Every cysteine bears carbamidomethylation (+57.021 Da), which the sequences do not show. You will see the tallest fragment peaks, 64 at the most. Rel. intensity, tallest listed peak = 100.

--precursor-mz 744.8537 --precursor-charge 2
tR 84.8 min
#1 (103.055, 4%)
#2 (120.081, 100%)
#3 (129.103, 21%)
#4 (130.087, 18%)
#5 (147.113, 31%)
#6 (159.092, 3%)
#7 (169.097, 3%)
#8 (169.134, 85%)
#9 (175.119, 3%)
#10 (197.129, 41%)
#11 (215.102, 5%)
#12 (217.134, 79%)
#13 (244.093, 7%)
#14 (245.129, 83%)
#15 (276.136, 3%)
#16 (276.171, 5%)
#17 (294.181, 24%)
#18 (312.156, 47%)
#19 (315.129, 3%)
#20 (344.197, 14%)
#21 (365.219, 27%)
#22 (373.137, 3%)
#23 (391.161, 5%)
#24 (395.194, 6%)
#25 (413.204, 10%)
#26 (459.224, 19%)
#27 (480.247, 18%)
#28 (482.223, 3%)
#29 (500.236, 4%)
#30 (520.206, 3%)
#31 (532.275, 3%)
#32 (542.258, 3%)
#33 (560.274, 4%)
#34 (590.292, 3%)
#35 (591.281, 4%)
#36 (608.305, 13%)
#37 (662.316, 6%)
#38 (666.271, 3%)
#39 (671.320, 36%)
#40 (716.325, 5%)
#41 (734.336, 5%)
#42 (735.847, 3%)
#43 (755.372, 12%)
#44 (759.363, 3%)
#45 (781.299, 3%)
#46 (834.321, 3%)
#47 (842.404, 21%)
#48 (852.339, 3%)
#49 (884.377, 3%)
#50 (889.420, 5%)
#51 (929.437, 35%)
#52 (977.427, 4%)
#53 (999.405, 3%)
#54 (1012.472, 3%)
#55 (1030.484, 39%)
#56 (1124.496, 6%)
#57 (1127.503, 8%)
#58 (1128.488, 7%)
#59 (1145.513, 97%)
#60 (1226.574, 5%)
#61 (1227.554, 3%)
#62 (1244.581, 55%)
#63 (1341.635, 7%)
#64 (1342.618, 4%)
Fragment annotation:
m/z 147.113: y(1)
m/z 294.181: y(2)
m/z 365.219: y(3)
m/z 480.247: y(4)
m/z 608.305: y(5)
m/z 755.372: y(6)
m/z 842.404: y(7)
m/z 929.437: y(8)
m/z 1030.484: y(9)
m/z 1145.513: y(10)
m/z 1244.581: y(11)
m/z 1341.635: y(12)
m/z 671.320: y(12)^2
m/z 245.129: b(2)
m/z 344.197: b(3)
m/z 459.224: b(4)
m/z 560.274: b(5)
m/z 734.336: b(7)
m/z 1124.496: b(10)
m/z 129.103: y(1)-18
m/z 130.087: y(1)-17
m/z 276.171: y(2)-18
m/z 590.292: y(5)-18
m/z 591.281: y(5)-17
m/z 1012.472: y(9)-18
m/z 1127.503: y(10)-18
m/z 1128.488: y(10)-17
m/z 1226.574: y(11)-18
m/z 1227.554: y(11)-17
m/z 662.316: y(12)-18^2
m/z 542.258: b(5)-18
m/z 716.325: b(7)-18
m/z 217.134: a(2)
m/z 532.275: a(5)
m/z 735.847: precursor-18^2
m/z 169.134: int. PV-28
m/z 197.129: int. PV
m/z 215.102: int. VD
m/z 244.093: int. QD
m/z 276.136: int. FQ
m/z 312.156: int. PVD
m/z 315.129: int. QDA
m/z 391.161: int. FQD
m/z 413.204: int. PVDT
m/z 500.236: int. PVDTS
m/z 120.081: immonium F
Proposed peptide: FPVDTSSFQDAFK [very strong]
Molecular formula: C69H97N15O22 | Theoretical neutral mass: 1487.6933 Da | Mass error: -0.3 ppm | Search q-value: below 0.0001 | Protein match: Phasin (Pden_0959, A1B0M6) | Location: 18-30 | Taxon: Paracoccus denitrificans

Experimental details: Derived from Paracoccus denitrificans PD1222. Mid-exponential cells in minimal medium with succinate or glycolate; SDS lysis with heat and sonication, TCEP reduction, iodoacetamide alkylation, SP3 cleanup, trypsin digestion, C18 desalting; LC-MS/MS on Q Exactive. The sample: strain: PD1222; material: cells; time: mid-exponential phase; extract: SDS lysate, tryptic peptides (SP3). Enzyme: trypsin. Data were collected on Q Exactive.